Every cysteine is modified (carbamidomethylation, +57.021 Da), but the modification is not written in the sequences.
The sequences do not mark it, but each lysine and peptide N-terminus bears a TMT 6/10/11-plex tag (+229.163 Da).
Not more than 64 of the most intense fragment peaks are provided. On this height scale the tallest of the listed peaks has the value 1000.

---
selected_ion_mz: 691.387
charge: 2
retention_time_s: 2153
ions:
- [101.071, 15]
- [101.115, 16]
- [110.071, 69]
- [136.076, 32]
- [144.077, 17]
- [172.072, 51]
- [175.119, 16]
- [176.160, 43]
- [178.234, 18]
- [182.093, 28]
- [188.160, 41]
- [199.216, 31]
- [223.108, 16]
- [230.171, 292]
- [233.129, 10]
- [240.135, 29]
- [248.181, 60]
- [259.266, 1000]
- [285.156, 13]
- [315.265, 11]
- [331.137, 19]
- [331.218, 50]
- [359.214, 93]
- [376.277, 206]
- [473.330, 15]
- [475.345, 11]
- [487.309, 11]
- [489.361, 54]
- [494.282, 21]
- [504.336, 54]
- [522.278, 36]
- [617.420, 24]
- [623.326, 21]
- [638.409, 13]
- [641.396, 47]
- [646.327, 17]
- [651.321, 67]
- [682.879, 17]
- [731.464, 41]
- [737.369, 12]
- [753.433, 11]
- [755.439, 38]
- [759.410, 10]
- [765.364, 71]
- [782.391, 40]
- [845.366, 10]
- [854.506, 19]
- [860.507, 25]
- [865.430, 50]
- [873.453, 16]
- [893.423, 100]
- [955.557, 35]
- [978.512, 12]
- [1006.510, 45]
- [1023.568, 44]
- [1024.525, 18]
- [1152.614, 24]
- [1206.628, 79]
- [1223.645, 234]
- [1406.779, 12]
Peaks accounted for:
- 376.277: y1
- 489.361: y2
- 617.420: y3
- 731.464: y4
- 860.507: y5
- 1023.568: y6
- 359.214: b1
- 522.278: b2
- 651.321: b3
- 765.364: b4
- 893.423: b5
- 1006.510: b6
- 331.218: a1
- 494.282: a2
- 623.326: a3
- 737.369: a4
- 865.430: a5
- 978.512: a6
- 682.879: prec-NH3²⁺
- 101.071: imm. Q
- 136.076: imm. Y
- 230.171: cleaved tag
Rank 1: EYENQLK
How sure: high
Competing matches: nothing close
Molecular formula: C56[13C]8H102N12[15N]2O19 | Calculated monoisotopic mass: 1380.7655 Da | Matched intensity: 38% | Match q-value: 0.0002 | Organism: Bacillus subtilis

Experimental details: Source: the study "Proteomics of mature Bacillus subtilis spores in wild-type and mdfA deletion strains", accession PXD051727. Sample source (organism): Bacillus subtilis PY79. The sample: strain: PY79; material: mature spores; extract: high pH reversed-phase peptide fraction; fraction: 2. Proteins were cut into peptides with trypsin. Acquired on Orbitrap Fusion.